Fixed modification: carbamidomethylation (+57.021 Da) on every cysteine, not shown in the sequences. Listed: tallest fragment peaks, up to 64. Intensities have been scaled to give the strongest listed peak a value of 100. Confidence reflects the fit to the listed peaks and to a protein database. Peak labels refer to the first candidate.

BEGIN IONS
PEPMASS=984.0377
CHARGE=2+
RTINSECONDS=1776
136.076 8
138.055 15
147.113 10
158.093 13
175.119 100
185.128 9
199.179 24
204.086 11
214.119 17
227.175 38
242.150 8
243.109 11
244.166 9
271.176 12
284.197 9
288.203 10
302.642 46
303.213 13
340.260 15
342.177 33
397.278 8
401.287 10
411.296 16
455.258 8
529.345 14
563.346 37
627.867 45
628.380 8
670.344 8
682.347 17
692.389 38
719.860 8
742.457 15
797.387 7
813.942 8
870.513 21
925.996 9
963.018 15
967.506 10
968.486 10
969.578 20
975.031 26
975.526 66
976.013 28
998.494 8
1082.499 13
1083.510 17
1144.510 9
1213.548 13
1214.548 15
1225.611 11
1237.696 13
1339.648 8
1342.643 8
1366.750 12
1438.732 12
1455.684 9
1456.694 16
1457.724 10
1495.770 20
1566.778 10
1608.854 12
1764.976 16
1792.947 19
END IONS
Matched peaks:
y1 +R 175.119
y2 +L 288.203
y3 +L 401.287
y4 +Q 529.345
y6 +NV 742.457
y7 +Q 870.513
y8 +V 969.578
y9(2+) +R 563.346
y10(2+) +E 627.867
y11(2+) +E 692.389
b2 +VN 214.119
b3 +Q 342.177
b4 +L 455.258
b8 998.494
b10 +VQ 1225.611
b11 +N 1339.648
b12 +V 1438.732
b12(2+) 719.860
b13 +Q 1566.778
b15 +LL 1792.947
y1-17 158.093
y2-17 271.176
y10-17 1237.696
y11-17 1366.750
y12-17 1495.770
y13-17 1608.854
y15-17(2+) 925.996
parent-18(2+) 975.031
parent-17(2+) 975.526
int. LL-28 199.179
int. LL 227.175
int. QL 242.150
int. NQ 243.109
Peptide candidates: {"VNQLEEERVQNVQLLR": "99%"}
Molecular formula: C83H143N27O28 | Theoretical neutral mass: 1966.0596 Da | Matched intensity: 63% | Bonds covered: 14 of 15 | Source protein: Kinesin-like protein (EmuJ_001025000, A0A068YK45) | Taxon: Echinococcus multilocularis | Observed mass: 1966.061 Da | Residues the ladder does not order: V1-N2

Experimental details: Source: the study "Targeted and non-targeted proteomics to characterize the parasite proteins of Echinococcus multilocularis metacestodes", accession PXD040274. Sample organism: Echinococcus multilocularis. Sample conditions: material: metacestode vesicle tissue; method: nanoLC C18, Q Exactive, data-dependent label-free. Digestion protease: trypsin. MS/MS fragmentation: HCD.